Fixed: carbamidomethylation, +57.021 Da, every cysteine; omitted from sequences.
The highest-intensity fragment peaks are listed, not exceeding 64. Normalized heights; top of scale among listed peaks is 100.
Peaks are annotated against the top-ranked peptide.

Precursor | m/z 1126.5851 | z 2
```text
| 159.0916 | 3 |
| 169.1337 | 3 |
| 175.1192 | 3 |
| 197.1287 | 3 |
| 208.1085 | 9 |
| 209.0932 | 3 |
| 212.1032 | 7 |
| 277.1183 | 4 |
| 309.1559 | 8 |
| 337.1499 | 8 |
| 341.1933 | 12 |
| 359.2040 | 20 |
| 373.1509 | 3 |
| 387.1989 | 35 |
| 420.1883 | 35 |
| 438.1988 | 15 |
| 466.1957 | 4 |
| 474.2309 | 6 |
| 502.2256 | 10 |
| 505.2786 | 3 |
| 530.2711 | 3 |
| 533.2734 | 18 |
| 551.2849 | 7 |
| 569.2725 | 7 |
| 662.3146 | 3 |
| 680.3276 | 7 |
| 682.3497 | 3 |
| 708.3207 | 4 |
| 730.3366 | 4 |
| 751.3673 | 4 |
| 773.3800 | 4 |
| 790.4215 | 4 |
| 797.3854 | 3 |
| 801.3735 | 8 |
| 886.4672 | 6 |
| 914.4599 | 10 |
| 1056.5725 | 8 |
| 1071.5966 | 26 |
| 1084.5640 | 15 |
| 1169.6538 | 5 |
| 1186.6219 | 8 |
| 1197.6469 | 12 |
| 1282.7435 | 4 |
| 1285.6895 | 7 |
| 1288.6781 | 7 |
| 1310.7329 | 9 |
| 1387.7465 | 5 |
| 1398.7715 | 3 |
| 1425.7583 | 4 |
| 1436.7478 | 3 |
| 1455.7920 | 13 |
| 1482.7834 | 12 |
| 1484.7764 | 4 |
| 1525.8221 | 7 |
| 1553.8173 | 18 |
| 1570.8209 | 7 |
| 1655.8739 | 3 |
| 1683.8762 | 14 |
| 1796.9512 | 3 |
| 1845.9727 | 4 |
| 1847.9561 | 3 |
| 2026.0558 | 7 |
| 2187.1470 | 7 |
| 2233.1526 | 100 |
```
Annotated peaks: 175.1192: y1 +R, 359.2040: y3 +SP, 530.2711: y5 +GN, 790.4215: y7 +FI, 1071.5966: y10 +PAL, 1186.6219: y11 +D, 1285.6895: y12 +V, 1398.7715: y13 +L, 1455.7920: y14 +G, 1570.8209: y15 +D, 197.1287: b2 +PV, 569.2725: b5 +WGE, 682.3497: b6 +I, 797.3854: b7 +D, 341.1933: y3-H2O, 169.1337: a2, 373.1509: int WGE, 159.0916: imm. W
Assignment: PVWGEIDGLVDPALFIGNSPR (99%)
Mods: none
Molecular formula: C104H158N26O30
Calculated monoisotopic mass: 2251.1637 Da
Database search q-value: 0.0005
From protein: Adenylosuccinate lyase (SMACR_05360, A0A8S8ZNG2)
Residues: 414-434
Organism: Sordaria macrospora
Precursor neutral mass: 2251.156 Da

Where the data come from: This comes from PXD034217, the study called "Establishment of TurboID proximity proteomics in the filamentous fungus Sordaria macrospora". The sample was obtained from Sordaria macrospora. Recorded for this sample: material: mycelium; medium: Sordaria Westergaard's medium with 50 nM biotin and 40 mg/L arginine; time: 4 days growth; treatment: biotin boost 10 µM, 30 min; extract: biotin affinity purification (Strep-Tactin). enzyme=trypsin. These spectra were measured on Q Exactive HF. Fragment m/z values are singly charged equivalents where a charge could be assigned, and as recorded otherwise.